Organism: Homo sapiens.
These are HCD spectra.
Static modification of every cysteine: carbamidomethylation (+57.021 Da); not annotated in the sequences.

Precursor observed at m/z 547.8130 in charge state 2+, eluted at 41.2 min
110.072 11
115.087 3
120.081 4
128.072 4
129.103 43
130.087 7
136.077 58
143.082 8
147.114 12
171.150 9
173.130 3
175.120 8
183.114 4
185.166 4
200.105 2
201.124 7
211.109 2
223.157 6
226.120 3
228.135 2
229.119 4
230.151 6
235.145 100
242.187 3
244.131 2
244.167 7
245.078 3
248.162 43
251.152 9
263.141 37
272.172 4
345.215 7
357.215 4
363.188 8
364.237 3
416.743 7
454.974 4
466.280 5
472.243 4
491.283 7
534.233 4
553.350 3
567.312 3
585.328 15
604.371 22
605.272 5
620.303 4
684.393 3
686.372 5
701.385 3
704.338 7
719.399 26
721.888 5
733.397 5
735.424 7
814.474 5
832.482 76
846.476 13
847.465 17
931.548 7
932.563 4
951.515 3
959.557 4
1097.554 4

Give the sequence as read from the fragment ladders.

Precursor (2+) at m/z 547.8130: neutral mass 1093.611 Da.

y ions read from the C-terminal end; the starting point is water plus a proton (19.018):
y1 147.114: +128.096 = K
y2 248.162: +101.048 = T
y3 363.188: +115.026 = D
y4 491.283: +128.095 = K
y5 604.371: +113.088 = L/I
y6 719.399: +115.028 = D
y7 832.482: +113.083 = L/I
y8 931.548: +99.066 = V
Subtracting the last y ion from MH+: 163.07 = Y

Start at 1.007 (a proton) and follow the b series from the N-terminus:
b2 263.141: +262.134 = a gap that may be V + Y (this step gives no order)
b(n) 847.465: +584.324 = an unassigned stretch
Step from the final b ion to the whole peptide (MH+ - H2O): 229.14 = a gap that may be K + T (this step gives no order)

The matched peptide is YVLDIKDTK, calculated mass 1093.602 Da. The steps do not tell L from I, so the letters chosen there are not shown by the ladders.

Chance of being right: 99%
Assigned peaks: 147.114 [y1+], 248.162 [y2+], 363.188 [y3+], 491.283 [y4+], 604.371 [y5+], 719.399 [y6+], 832.482 [y7+], 416.743 [y7++], 931.548 [y8+], 466.280 [y8++], 263.141 [b2+], 847.465 [b7+], 129.103 [y1-H2O+], 130.087 [y1-NH3+], 230.151 [y2-H2O+], 701.385 [y6-H2O+], 814.474 [y7-H2O+], 235.145 [a2+], 201.124 [int(LD-CO)], 229.119 [int(LD)], 242.187 [int(IK)], 244.131 [int(KD)], 357.215 [int(DIK)], 472.243 [int(DIKD)], 136.077 [imm Y]